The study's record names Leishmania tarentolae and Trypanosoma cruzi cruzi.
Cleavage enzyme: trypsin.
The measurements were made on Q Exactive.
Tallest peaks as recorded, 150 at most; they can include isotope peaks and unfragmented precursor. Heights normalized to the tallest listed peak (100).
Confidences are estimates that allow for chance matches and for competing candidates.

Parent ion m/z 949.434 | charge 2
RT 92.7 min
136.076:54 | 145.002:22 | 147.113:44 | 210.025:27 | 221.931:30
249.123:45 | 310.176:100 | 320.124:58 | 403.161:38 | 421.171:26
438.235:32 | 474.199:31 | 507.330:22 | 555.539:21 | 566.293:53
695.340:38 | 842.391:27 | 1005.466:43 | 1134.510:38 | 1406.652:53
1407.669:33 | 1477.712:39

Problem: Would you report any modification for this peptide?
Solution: No, there is none to report.

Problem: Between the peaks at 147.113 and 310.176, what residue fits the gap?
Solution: Gap of 163.063 observed, consistent with residue mass 163.063 for tyrosine (Y).

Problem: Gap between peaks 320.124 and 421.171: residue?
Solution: It works out to 101.047, which fits threonine (T) (residue mass 101.048).

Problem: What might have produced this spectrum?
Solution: DGFTAGSKEYFEQQYK (almost certain)

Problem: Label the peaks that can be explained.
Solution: y1 at 147.113; y2 at 310.176; y3 at 438.235; y4 at 566.293; y5 at 695.340; y7 at 1005.466; y8 at 1134.510; y11 at 1406.652; b3 at 320.124; b4 at 421.171; b4-H2O at 403.161; b5-H2O at 474.199; int(FT) at 249.123; Y immonium at 136.076

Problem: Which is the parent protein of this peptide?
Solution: Enoyl-CoA hydratase/isomerase domain-containing protein (LtaPh_3633800, A0A640KUU3, Leishmania tarentolae), residues 995 to 1010.